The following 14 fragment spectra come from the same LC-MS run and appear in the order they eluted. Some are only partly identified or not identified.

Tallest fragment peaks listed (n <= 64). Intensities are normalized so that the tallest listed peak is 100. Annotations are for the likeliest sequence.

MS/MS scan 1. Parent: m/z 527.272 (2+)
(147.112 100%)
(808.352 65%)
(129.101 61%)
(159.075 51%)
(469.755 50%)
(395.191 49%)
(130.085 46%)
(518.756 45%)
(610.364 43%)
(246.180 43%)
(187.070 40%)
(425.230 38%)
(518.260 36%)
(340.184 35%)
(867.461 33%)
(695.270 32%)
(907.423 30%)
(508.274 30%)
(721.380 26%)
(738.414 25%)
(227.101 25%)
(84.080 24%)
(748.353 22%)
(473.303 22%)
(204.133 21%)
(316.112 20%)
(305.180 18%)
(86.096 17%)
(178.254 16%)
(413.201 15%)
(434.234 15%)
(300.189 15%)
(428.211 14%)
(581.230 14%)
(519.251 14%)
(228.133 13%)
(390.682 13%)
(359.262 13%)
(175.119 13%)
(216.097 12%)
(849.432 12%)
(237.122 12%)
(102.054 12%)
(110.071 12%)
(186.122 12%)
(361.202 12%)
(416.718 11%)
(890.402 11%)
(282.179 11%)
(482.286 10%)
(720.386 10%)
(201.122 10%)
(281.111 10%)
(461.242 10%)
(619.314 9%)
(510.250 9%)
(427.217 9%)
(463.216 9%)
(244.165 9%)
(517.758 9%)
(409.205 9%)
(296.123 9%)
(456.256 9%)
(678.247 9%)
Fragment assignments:
m/z 147.112: y1 +K
m/z 246.180: y2 +V
m/z 359.262: y3 +L
m/z 473.303: y4 +N
m/z 610.364: y5 +H
m/z 738.414: y6 +Q
m/z 867.461: y7 +E
m/z 434.234: y7^2
m/z 469.755: y8^2 +A
m/z 187.070: b2 +N[+0.9840]A
m/z 316.112: b3 +E
m/z 581.230: b5 +QH
m/z 695.270: b6 +N
m/z 808.352: b7 +L
m/z 907.423: b8 +V
m/z 129.101: y1-18
m/z 130.085: y1-17
m/z 361.202: y6-17^2
m/z 425.230: y7-18^2
m/z 461.242: y8-17^2
m/z 678.247: b6-17
m/z 890.402: b8-17
m/z 159.075: a2
m/z 518.260: p-18^2
m/z 518.756: p-17^2
m/z 228.133: internal NL
m/z 84.080: imm. K-17
m/z 86.096: imm. L/I
m/z 102.054: imm. E
m/z 110.071: imm. H
Sequences that fit:
1. N[+0.9840]AEQHNLVK - very strong
Share of listed intensity explained: 64%; Measured neutral mass: 1052.529 Da

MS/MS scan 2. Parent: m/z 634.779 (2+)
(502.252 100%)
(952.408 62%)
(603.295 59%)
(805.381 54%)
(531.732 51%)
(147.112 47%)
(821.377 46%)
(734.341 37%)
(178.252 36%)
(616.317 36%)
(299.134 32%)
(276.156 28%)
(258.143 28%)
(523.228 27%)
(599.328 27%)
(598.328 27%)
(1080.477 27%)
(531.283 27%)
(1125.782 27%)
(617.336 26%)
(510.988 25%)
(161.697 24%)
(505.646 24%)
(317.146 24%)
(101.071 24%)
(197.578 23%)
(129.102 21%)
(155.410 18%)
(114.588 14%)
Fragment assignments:
m/z 147.112: y1 +K
m/z 276.156: y2 +E
m/z 502.252: y4 +PE
m/z 603.295: y5 +T
m/z 734.341: y6 +M
m/z 805.381: y7 +A
m/z 952.408: y8 +M[+15.9949]
m/z 1080.477: y9 +Q
m/z 317.146: b3 +STQ
m/z 129.102: y1-18
m/z 258.143: y2-18
m/z 531.732: y9-18^2
m/z 299.134: b3-18
m/z 101.071: imm. Q
Sequences that fit:
1. STQM[+15.9949]AMTPEEK - strong
Share of listed intensity explained: 59%; Measured neutral mass: 1267.543 Da; Specificity: one end was not made by the enzyme

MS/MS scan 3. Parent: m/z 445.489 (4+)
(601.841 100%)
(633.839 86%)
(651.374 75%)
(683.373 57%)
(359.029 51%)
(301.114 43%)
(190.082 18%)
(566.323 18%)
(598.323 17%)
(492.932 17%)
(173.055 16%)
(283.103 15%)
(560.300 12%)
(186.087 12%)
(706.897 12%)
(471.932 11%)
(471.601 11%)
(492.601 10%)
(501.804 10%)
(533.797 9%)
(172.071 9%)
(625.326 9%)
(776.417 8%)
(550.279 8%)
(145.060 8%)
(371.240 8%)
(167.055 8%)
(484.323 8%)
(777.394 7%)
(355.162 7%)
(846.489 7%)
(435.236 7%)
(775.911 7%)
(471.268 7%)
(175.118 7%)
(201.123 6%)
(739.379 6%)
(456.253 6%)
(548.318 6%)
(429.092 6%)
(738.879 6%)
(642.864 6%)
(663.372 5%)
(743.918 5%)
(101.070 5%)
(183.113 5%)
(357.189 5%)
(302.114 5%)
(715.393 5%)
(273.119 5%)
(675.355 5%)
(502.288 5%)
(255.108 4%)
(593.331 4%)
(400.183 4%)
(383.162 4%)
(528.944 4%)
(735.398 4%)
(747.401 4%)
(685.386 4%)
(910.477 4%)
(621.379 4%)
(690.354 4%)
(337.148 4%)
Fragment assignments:
m/z 175.118: y1 +R
m/z 435.236: y3 +IM[+15.9949]
m/z 548.318: y4 +L
m/z 685.386: y5 +H
m/z 910.477: y7 +PQ
m/z 533.797: y8^2 +R
m/z 598.323: y9^2 +E
m/z 633.839: y10^2 +A
m/z 683.373: y11^2 +V
m/z 747.401: y12^2 +Q
m/z 775.911: y13^2 +G
m/z 371.240: y3-64
m/z 484.323: y4-64
m/z 621.379: y5-64
m/z 846.489: y7-64
m/z 501.804: y8-64^2
m/z 566.323: y9-64^2
m/z 601.841: y10-64^2
m/z 625.326: y10-17^2
m/z 651.374: y11-64^2
m/z 738.879: y12-17^2
m/z 743.918: y13-64^2
m/z 201.123: a2
m/z 301.114: internal N[+0.9840]GQ
m/z 357.189: internal AER
m/z 400.183: internal N[+0.9840]GQV
m/z 456.253: internal VAER
m/z 101.070: imm. Q
m/z 739.379: y12-17^2 M+1
m/z 776.417: y13^2 M+1
Sequences that fit:
1. IN[+0.9840]GQVAERPQHLIM[+15.9949]R - very strong
Share of listed intensity explained: 63%; Measured neutral mass: 1777.927 Da

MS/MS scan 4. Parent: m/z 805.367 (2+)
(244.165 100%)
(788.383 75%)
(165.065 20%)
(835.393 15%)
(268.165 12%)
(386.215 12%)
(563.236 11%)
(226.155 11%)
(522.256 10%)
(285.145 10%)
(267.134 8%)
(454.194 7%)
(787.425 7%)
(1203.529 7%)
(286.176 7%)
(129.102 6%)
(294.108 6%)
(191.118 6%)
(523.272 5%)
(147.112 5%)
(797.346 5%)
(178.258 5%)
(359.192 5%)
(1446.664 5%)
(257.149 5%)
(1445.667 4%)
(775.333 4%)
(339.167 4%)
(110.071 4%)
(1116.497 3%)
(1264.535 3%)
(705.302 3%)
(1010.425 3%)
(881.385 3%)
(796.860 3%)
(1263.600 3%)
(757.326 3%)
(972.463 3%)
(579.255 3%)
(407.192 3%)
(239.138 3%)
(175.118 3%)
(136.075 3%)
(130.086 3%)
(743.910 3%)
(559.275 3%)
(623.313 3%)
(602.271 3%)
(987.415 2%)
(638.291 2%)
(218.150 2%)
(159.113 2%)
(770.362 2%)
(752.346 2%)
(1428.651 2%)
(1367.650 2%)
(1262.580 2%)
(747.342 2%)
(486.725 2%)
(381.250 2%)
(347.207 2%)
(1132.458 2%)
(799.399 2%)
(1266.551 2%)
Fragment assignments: nothing assigned
Sequences that fit: not identified
Measured neutral mass: 1608.719 Da

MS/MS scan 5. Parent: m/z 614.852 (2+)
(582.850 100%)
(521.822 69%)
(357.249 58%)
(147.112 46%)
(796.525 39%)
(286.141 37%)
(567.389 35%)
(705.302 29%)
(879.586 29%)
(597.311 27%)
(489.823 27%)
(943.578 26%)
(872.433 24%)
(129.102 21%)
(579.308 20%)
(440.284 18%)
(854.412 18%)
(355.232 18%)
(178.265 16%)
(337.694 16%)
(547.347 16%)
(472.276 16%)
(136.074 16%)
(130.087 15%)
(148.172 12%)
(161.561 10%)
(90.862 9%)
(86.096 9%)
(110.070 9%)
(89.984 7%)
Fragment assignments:
m/z 147.112: y1 +K
m/z 357.249: y3 +PI
m/z 567.389: y5 +PL
m/z 796.525: y7 +TK
m/z 943.578: y8 +M[+15.9949]
m/z 521.822: y9^2 +V
m/z 286.141: b3 +ADV
m/z 129.102: y1-18
m/z 130.087: y1-17
m/z 489.823: y9-64^2
m/z 86.096: imm. L/I
Sequences that fit:
1. ADVM[+15.9949]TKPLPIK - very strong
Share of listed intensity explained: 48%; Measured neutral mass: 1227.689 Da; Specificity: one end was not made by the enzyme

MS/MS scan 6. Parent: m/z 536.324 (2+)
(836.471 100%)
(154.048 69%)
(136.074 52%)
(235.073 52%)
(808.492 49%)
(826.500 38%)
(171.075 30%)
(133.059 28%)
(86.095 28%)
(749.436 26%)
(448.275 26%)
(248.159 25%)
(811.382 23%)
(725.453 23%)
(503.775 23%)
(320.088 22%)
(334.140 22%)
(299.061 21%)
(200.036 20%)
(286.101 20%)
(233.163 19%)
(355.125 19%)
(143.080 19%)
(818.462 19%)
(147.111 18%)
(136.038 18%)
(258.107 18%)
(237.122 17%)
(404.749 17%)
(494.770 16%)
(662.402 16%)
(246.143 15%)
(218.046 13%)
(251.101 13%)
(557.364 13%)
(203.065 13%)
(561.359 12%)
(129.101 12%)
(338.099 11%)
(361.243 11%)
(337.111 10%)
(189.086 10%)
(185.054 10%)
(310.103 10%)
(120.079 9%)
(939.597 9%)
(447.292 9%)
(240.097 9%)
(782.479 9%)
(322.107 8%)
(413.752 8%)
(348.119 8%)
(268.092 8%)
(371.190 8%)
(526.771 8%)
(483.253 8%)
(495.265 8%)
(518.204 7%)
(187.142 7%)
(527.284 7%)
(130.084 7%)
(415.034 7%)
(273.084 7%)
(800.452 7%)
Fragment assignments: nothing assigned
Sequences that fit: none found
Measured neutral mass: 1070.633 Da

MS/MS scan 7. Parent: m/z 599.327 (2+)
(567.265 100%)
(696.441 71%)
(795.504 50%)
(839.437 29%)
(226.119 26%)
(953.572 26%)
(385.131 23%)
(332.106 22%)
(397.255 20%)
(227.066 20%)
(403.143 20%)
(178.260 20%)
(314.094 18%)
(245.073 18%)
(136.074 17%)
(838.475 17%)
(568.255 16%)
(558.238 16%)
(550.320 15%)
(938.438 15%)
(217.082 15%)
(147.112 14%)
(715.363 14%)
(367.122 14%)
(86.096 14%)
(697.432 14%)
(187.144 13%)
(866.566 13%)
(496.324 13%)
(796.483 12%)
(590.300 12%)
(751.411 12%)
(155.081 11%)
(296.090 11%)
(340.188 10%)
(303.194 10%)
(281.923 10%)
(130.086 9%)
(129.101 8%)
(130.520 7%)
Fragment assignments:
m/z 147.112: y1 +K
m/z 397.255: y3 +HL
m/z 496.324: y4 +V
m/z 696.441: y6 +SI
m/z 795.504: y7 +V
m/z 953.572: y9 +SA
m/z 245.073: b2 +[+42.0106]-SD
m/z 332.106: b3 +S
m/z 403.143: b4 +A
m/z 938.438: b9
m/z 129.101: y1-18
m/z 130.086: y1-17
m/z 227.066: b2-18
m/z 314.094: b3-18
m/z 385.131: b4-18
m/z 217.082: a2
m/z 86.096: imm. L/I
Sequences that fit:
1. [+42.0106]-SDSAVSIVHLK - strong
Share of listed intensity explained: 47%; Measured neutral mass: 1196.639 Da

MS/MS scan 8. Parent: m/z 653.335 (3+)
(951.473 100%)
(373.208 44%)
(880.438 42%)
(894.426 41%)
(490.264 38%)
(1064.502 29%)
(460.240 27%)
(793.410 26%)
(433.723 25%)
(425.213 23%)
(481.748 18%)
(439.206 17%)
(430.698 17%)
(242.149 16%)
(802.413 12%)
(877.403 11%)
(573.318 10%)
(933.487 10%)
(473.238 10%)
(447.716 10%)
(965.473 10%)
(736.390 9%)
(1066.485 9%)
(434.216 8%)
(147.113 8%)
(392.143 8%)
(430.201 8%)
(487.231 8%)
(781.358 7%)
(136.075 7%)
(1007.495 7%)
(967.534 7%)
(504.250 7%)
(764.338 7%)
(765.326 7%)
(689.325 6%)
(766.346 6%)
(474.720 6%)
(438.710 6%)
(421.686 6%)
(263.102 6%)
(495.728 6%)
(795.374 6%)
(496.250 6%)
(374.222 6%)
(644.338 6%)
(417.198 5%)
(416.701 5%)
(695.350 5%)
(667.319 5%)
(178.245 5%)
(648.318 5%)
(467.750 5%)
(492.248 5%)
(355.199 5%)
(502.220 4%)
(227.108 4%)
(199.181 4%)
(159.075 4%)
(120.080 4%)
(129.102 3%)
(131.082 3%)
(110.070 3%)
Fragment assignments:
m/z 147.113: y1 +K
m/z 373.208: y3 +PE
m/z 460.240: y4 +S
m/z 573.318: y5 +L
m/z 736.390: y6 +Y
m/z 793.410: y7 +G
m/z 880.438: y8 +S
m/z 951.473: y9 +A
m/z 781.358: b7
m/z 894.426: b8 +L
m/z 447.716: b8^2
m/z 1007.495: b9 +I
m/z 129.102: y1-18
m/z 355.199: y3-18
m/z 695.350: y13-17^2
m/z 877.403: b8-17
m/z 438.710: b8-18^2
m/z 439.206: b8-17^2
m/z 131.082: internal AS-28
m/z 159.075: internal AS
m/z 136.075: imm. Y
Sequences that fit:
1. KGSKEDNLIASGYLSPEK with a sodium ion in place of a proton (+21.982 Da); the site is not settled - strong
Measured neutral mass: 1956.983 Da

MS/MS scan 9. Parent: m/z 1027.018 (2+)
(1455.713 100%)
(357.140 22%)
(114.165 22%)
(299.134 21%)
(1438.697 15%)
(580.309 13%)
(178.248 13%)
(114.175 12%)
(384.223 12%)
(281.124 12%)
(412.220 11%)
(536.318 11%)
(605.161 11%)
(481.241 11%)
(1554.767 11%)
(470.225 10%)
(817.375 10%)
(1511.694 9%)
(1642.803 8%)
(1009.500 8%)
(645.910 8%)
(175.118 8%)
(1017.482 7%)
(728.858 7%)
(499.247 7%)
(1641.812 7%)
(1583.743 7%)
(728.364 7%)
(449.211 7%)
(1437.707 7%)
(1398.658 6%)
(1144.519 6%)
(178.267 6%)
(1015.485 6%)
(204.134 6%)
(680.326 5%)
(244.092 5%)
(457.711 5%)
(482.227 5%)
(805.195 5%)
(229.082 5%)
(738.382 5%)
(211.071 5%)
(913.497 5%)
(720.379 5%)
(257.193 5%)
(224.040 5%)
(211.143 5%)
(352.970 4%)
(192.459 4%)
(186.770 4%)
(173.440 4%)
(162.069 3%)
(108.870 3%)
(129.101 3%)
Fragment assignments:
m/z 175.118: y1 +R
m/z 680.326: y6
m/z 817.375: y7 +H
m/z 1144.519: y10 +NNV
m/z 1455.713: y13 +PTI
m/z 728.364: y13^2
m/z 1554.767: y14 +V
m/z 1641.812: y15 +S
m/z 299.134: b3 +PSN
m/z 412.220: b4 +I
m/z 499.247: b5 +S
m/z 1437.707: y13-18
m/z 1438.697: y13-17
m/z 281.124: b3-18
m/z 481.241: b5-18
m/z 482.227: b5-17
m/z 580.309: b6-18
m/z 384.223: a4
m/z 1642.803: y15 M+1
Sequences that fit:
1. PSNISVPTINNVHTSESTR - strong
Share of listed intensity explained: 51%; Measured neutral mass: 2052.021 Da; Specificity: one end was not made by the enzyme

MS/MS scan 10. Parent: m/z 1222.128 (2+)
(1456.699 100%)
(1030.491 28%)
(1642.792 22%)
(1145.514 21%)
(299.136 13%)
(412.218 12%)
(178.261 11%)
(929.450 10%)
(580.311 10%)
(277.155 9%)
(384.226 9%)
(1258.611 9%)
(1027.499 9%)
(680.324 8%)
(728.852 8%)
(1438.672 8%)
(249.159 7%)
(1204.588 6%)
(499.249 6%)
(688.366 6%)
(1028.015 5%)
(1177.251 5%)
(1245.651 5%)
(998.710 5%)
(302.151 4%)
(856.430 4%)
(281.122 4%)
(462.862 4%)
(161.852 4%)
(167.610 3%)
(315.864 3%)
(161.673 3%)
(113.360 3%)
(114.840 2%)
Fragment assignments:
m/z 680.324: y6
m/z 1030.491: y9 +NVH
m/z 1145.514: y10 +N[+0.9840]
m/z 1258.611: y11 +I
m/z 1456.699: y13 +PT
m/z 728.852: y13^2
m/z 1642.792: y15 +SV
m/z 1027.499: y19^2
m/z 277.155: b2 +YL
m/z 688.366: b6
m/z 1438.672: y13-18
m/z 249.159: a2
m/z 281.122: internal PSN-18
m/z 299.136: internal PSN
m/z 412.218: internal LPSN
m/z 499.249: internal PSNIS
Sequences that fit:
1. YLLPSNISVPTIN[+0.9840]NVHTSESTR - strong
Share of listed intensity explained: 73%; Measured neutral mass: 2442.241 Da

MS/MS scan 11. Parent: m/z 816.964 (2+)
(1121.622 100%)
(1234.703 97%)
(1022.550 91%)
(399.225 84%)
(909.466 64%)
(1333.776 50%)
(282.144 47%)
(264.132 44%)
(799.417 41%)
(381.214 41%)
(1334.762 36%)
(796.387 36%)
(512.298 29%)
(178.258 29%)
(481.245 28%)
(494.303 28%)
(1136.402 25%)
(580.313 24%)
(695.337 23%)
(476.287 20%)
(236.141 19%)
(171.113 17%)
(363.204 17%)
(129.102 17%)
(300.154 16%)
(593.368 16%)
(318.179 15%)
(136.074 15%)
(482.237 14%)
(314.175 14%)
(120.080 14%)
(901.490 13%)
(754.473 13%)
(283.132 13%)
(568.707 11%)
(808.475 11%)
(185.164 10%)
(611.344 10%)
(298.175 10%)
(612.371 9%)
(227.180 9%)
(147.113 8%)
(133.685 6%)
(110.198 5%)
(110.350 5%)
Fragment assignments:
m/z 147.113: y1 +K
m/z 318.179: y3 +GN
m/z 481.245: y4 +Y
m/z 580.313: y5 +V
m/z 695.337: y6 +D
m/z 796.387: y7 +T
m/z 909.466: y8 +L
m/z 1022.550: y9 +I
m/z 1121.622: y10 +V
m/z 1234.703: y11 +I
m/z 1333.776: y12 +V
m/z 300.154: b2 +EK[+42.0106]
m/z 399.225: b3 +V
m/z 512.298: b4 +I
m/z 129.102: y1-18
m/z 282.144: b2-18
m/z 283.132: b2-17
m/z 381.214: b3-18
m/z 494.303: b4-18
m/z 593.368: b5-18
m/z 136.074: imm. Y
Sequences that fit:
1. EK[+42.0106]VIVILTDVYGNK - moderate
2. [+42.0106]-EKVIVILTDVYGNK - very weak
Same sequence; the site is what is uncertain.
Measured neutral mass: 1631.913 Da

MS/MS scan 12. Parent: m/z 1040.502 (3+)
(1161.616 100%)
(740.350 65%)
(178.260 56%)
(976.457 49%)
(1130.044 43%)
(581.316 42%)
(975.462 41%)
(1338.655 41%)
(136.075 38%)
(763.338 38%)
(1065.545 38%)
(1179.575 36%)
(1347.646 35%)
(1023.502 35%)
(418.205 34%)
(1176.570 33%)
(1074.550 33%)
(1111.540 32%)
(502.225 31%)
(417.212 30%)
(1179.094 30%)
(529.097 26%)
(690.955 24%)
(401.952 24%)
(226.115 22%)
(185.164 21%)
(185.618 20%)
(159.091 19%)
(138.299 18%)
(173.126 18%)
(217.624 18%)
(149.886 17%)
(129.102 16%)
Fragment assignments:
m/z 740.350: y6
m/z 1161.616: y10
m/z 581.316: y10^2
m/z 1179.094: y19^2
m/z 763.338: b7
m/z 976.457: b9 +VN
m/z 129.102: y1-18
m/z 502.225: b5-17
m/z 136.075: imm. Y
Sequences that fit:
1. QGYLGN[-17.0265]FVNNEIHYYYPPVKPQGC[+71.0371]HK - very weak
2. QGYLGNFVNN[-17.0265]EIHYYYPPVKPQGC[+71.0371]HK - very weak
3. QGYLGNFVN[-17.0265]NEIHYYYPPVKPQGC[+71.0371]HK - very weak
Same sequence; the site is what is uncertain.
Measured neutral mass: 3118.484 Da

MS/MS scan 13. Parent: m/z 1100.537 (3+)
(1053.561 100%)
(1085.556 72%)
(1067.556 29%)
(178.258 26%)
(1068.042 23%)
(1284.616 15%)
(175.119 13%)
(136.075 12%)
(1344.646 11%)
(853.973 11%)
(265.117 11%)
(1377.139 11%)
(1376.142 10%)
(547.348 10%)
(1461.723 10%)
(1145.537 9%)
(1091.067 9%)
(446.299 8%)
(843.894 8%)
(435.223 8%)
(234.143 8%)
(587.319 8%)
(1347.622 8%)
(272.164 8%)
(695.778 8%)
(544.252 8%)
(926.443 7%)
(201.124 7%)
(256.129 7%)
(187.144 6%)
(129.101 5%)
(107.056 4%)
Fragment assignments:
m/z 234.143: y2 +SK
m/z 446.299: y4 +VL
m/z 547.348: y5 +T
m/z 1347.622: y23^2
m/z 1376.142: y24^2 +G
m/z 265.117: b2 +YT
m/z 435.223: b4 +IG
m/z 129.101: y1-18
m/z 587.319: b6-18
m/z 136.075: imm. Y
Sequences that fit:
1. YTIGLGQTNMSFVNDREDIYSM[+15.9949]SLTVLSK picked at isotope +1 - weak
2. YTIGLGQTNM[+15.9949]SFVNDREDIYSMSLTVLSK picked at isotope +1 - weak
Same sequence; the site is what is uncertain.
Measured neutral mass: 3298.589 Da (M+1 peak)

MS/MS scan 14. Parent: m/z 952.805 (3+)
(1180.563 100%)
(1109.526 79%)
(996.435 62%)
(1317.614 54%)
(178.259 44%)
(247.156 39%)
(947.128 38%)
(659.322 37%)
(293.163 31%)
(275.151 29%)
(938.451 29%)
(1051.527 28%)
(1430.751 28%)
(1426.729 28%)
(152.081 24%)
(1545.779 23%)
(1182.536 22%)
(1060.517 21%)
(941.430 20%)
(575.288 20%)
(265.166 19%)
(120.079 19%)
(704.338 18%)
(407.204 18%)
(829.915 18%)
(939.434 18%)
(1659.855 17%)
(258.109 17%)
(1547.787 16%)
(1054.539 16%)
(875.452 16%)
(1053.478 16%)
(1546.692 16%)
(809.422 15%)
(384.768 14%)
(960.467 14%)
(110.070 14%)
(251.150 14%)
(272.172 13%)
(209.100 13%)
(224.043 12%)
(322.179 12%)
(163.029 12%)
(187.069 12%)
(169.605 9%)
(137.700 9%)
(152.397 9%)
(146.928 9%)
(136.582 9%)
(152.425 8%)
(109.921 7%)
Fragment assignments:
m/z 575.288: y5
m/z 704.338: y6 +E
m/z 996.435: y8 +YE
m/z 1109.526: y9 +I
m/z 1180.563: y10 +A
m/z 1317.614: y11 +H
m/z 659.322: y11^2
m/z 829.915: y14^2 +LDI
m/z 293.163: b2 +[+42.0106]-HL
m/z 407.204: b3 +N
m/z 938.451: b8
m/z 1051.527: b9 +L
m/z 1426.729: b12 +FLD
m/z 275.151: b2-18
m/z 152.081: a1
m/z 265.166: a2
m/z 947.128: p-17^3
m/z 251.150: internal IH
m/z 258.109: internal EQ
m/z 110.070: imm. H
m/z 120.079: imm. F
Sequences that fit:
1. [+42.0106]-HLNMTVAELFLDIHAIYEEQQGSR - weak
Measured neutral mass: 2855.393 Da

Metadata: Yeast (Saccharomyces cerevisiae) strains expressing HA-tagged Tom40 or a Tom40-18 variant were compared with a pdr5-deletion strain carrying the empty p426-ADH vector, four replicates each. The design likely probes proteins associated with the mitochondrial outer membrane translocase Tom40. Sample conditions: organism: Saccharomyces cerevisiae. The protease used was trypsin. Fragmented by HCD.